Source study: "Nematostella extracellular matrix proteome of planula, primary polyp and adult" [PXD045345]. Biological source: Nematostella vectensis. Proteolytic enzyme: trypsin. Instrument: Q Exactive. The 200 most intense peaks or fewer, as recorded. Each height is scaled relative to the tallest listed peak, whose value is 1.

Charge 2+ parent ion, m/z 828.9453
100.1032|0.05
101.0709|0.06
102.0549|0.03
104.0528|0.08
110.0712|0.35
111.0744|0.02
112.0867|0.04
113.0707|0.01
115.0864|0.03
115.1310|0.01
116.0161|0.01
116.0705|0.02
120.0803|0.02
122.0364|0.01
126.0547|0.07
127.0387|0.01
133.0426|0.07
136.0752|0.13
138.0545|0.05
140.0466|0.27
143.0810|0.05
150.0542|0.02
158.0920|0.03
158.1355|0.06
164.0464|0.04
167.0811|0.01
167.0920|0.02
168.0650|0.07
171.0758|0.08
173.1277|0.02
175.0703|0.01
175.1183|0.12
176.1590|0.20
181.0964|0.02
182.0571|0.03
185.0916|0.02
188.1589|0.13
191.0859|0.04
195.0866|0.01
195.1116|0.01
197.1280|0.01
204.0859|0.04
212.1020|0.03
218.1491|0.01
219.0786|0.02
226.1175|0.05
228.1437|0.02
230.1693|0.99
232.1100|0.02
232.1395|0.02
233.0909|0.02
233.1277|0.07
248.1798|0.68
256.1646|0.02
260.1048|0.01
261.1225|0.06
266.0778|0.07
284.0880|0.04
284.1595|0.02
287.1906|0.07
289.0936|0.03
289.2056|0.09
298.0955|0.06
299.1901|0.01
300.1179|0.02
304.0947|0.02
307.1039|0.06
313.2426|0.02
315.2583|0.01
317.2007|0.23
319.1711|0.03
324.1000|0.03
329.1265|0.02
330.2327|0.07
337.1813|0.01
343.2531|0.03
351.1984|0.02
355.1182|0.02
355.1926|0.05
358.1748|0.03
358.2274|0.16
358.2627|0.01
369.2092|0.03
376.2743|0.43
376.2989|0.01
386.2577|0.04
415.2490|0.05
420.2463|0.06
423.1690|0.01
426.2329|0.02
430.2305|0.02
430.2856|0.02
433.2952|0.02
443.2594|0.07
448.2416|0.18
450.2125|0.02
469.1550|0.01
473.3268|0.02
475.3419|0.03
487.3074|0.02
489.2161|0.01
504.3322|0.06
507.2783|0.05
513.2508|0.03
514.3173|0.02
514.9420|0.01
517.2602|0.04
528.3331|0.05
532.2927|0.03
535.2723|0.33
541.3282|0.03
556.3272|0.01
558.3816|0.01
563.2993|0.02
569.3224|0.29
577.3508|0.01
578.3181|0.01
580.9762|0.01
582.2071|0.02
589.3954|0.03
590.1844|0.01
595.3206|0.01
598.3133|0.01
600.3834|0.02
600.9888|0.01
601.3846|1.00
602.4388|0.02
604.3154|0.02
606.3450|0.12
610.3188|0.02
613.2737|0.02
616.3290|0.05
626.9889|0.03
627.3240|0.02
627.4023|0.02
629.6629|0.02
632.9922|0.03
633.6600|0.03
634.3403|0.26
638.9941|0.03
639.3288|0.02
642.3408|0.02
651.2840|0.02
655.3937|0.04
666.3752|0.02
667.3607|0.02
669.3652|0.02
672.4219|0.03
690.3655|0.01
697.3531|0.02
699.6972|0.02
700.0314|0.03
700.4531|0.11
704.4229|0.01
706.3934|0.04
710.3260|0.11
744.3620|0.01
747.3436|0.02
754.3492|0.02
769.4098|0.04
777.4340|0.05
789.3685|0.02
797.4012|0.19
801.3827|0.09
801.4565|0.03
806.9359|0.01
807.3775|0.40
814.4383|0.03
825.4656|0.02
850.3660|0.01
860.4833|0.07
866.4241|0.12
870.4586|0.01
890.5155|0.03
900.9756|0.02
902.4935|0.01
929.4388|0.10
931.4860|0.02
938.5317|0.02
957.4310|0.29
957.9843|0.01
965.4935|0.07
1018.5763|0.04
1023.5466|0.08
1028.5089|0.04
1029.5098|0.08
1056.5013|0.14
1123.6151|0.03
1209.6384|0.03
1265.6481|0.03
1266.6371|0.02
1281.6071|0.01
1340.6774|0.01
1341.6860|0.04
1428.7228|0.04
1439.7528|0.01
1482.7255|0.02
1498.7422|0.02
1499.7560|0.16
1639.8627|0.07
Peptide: (+229.16)-SMSVYC(+57.02)VPQK(+229.16) (very high)
Modifications: a TMT 6/10/11-plex tag on the N-terminus, carbamidomethylation on C6 and a TMT 6/10/11-plex tag on K10; Error: -1.2 ppm; Bonds covered: 9 of 9; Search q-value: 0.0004; Taxon: Nematostella vectensis; Observed mass: 1655.876 Da; Order taken from the database: none
Fragment assignments: 601.3846 y3, 230.1693 whole tag, 376.2743 y1, 535.2723 b3, 957.4310 b6, 634.3403 b4, 317.2007 b1, 797.4012 b5, 448.2416 b2, 1056.5013 b7, 136.0752 immonium Y, 606.3450 a4, 700.4531 y4, 929.4388 a6, 289.2056 a1, 1023.5466 y6, 104.0528 immonium M, 860.4833 y5, 133.0426 immonium C(cam), 420.2463 a2, 504.3322 y2, 101.0709 immonium Q, 507.2783 a3, 616.3290 b4-H2O, 769.4098 a5, 517.2602 b3-H2O, 1028.5089 a7, 1209.6384 y8, 430.2305 b2-H2O, 487.3074 y2-NH3, 423.1690 int VYC(+57.02), 1340.6774 y9, 1281.6071 b9, 358.2627 y1-H2O